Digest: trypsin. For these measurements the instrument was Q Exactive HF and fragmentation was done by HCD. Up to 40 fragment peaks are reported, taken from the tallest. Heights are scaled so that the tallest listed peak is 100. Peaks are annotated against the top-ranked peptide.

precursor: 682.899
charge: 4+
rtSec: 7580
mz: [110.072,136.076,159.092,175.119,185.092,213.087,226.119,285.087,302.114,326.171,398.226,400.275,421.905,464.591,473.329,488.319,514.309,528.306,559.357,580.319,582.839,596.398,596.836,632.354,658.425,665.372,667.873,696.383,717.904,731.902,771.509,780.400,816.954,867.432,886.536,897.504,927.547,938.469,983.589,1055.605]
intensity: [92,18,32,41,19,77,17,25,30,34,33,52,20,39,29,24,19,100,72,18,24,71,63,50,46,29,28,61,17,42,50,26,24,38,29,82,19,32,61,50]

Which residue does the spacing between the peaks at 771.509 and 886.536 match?
Delta = 115.027; match: aspartate (D) (residue mass 115.027).

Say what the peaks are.
| m/z | ion |
|---|---|
| 175.119 | y1 |
| 488.319 | y4 |
| 559.357 | y5 |
| 658.425 | y6 |
| 771.509 | y7 |
| 886.536 | y8 |
| 983.589 | y9 |
| 927.547 | b6 |
| 1055.605 | b7 |
| 528.306 | b7(2+) |
| 596.836 | b8(2+) |
| 398.226 | b8(3+) |
| 632.354 | b9(2+) |
| 421.905 | b9(3+) |
| 667.873 | b10(2+) |
| 696.383 | b11(2+) |
| 464.591 | b11(3+) |
| 731.902 | b12(2+) |
| 816.954 | b14(2+) |
| 185.092 | PD-CO internal |
| 213.087 | PD internal |
| 326.171 | LPD internal |
| 110.072 | H immonium |

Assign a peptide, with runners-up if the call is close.
[TMT6plex]-RDELLAQHAAGALGLPDLVAVLTR 0.99

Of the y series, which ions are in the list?
y1, y4, y5, y6, y7, y8 and y9.

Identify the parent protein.
Epiplakin (EPPK1, P58107), residues 2673 to 2696.

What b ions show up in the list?
b6, b7, b8, b9, b10, b11, b12 and b14.

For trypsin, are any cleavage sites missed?
1 skipped, after R1.